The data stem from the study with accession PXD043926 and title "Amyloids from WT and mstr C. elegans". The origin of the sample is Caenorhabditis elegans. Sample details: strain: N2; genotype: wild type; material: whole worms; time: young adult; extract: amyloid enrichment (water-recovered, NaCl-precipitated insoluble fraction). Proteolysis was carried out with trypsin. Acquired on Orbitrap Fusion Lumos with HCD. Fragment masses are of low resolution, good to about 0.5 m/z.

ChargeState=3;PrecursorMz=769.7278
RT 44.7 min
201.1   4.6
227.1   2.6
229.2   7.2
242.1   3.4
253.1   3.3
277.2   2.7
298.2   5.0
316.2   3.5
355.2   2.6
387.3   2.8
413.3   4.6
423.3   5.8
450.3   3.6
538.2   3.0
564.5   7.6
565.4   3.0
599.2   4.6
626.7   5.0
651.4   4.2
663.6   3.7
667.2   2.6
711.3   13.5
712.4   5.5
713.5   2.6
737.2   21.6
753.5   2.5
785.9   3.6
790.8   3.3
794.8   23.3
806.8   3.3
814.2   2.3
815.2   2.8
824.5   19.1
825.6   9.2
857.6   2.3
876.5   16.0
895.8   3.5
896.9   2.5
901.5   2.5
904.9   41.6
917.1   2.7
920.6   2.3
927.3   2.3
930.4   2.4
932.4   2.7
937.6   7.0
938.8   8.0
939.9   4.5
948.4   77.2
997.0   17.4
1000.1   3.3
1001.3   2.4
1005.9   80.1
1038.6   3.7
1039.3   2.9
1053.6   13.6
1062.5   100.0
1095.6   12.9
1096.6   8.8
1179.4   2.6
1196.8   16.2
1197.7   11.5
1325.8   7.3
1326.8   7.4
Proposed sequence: AILDSGYDFETGTILFNRFK
Match probability: 99%
Molecular formula: C107H159N25O32 | Calculated mass: 2306.1583 Da | Mass error: +1.4 ppm | Explained intensity: 60% | Backbone bonds with an ion: 14 of 19 | From protein: F-ATPase gamma subunit (CELE_Y69A2AR.18, Q95XJ0) | Residues: 174-193 | Taxon: Caenorhabditis elegans | Measured neutral mass: 2306.162 Da | Residues the ladder does not order: A1-L3, G6-Y7, R18-K20
Labelled peaks:
277.2 y2-NH3
298.2 b3
413.3 b4
450.3 y3
564.5 y4
565.4 y4 isotope
663.6 y11++
711.3 y5
712.4 y5 isotope
737.2 y12++
794.8 y13++
824.5 y6
825.6 y6 isotope
904.9 y15++
937.6 y7
948.4 y16++
1005.9 y17++
1038.6 y8
1095.6 y9
1096.6 y9 isotope
1196.8 y10
1197.7 y10 isotope
1325.8 y11
1326.8 y11 isotope